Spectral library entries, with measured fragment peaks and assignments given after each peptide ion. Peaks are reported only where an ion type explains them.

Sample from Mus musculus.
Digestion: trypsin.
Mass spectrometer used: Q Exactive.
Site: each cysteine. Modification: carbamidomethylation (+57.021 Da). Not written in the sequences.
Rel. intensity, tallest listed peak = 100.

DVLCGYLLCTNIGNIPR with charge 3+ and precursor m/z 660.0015
136.075	18	imm. Y
187.110	61	a2
215.104	40	b2
216.099	5	int TN
218.059	7	int CG
272.171	33	y2
274.122	9	int LC
328.186	10	b3
331.142	5	int LCG
334.176	9	int GYL
381.121	22	int CGY
385.256	5	y3
447.258	5	int GYLL
489.215	5	int LCTN
494.205	15	int LCGY
499.300	10	y4
556.319	100	y5
669.400	25	y6
708.292	8	b6
783.448	22	y7
793.395	4	a7
821.389	13	b7
867.470	6	y8-NH3
884.491	30	y8
1027.494	9	y9-NH3
1044.520	24	y9
1157.600	10	y10
Est. probability: 99%

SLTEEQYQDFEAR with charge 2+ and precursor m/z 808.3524
120.080	79	imm. F
136.075	34	imm. Y
175.117	93	y1
201.122	100	b2
246.159	41	y2
284.159	22	b3-H2O
522.268	38	y4
637.290	30	y5
765.348	51	y6
928.414	74	y7
1056.467	40	y8
1185.527	31	y9
1415.597	24	y11
Est. probability: 90%